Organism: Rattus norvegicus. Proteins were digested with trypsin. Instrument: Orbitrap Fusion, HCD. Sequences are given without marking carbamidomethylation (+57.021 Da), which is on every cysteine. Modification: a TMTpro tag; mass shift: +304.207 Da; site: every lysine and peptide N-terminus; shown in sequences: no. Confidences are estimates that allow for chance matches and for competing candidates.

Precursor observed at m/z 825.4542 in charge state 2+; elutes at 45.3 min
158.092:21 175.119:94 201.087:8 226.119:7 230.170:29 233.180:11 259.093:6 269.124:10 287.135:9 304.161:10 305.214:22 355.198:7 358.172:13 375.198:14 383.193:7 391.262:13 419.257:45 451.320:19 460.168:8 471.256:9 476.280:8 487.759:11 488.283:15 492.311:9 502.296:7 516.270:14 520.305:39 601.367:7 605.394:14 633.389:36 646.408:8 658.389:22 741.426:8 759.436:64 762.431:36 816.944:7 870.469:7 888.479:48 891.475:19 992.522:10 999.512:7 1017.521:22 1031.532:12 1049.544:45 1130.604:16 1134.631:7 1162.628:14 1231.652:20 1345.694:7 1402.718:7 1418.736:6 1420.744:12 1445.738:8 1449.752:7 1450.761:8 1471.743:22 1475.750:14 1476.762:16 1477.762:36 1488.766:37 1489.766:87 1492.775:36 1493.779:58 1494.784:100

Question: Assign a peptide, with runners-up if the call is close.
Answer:
* NTIEETGILAER, 99%

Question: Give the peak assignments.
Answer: y1 at 175.119 | y2 at 304.161 | y3 at 375.198 | y4 at 488.283 | y5 at 601.367 | y6 at 658.389 | y7 at 759.436 | y8 at 888.479 | y9 at 1017.521 | y10 at 1130.604 | y11 at 1231.652 | b1 at 419.257 | b2 at 520.305 | b3 at 633.389 | b4 at 762.431 | b5 at 891.475 | b6 at 992.522 | b7 at 1049.544 | b8 at 1162.628 | y1-NH3 at 158.092 | y2-NH3 at 287.135 | y3-NH3 at 358.172 | y4-NH3 at 471.256 | y7-H2O at 741.426 | y8-H2O at 870.469 | y9-H2O at 999.512 | b2-H2O at 502.296 | b7-H2O at 1031.532 | a1 at 391.262 | a2 at 492.311 | a3 at 605.394 | a8 at 1134.631 | parent-NH3^2 at 816.944 | int AE at 201.087 | int EE at 259.093 | whole tag at 305.214

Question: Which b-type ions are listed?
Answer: b1, b2, b3, b4, b5, b6, b7 and b8.

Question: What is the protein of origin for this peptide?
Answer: Laminin subunit gamma-1 (Lamc1, F1MAA7), residues 1120 to 1131.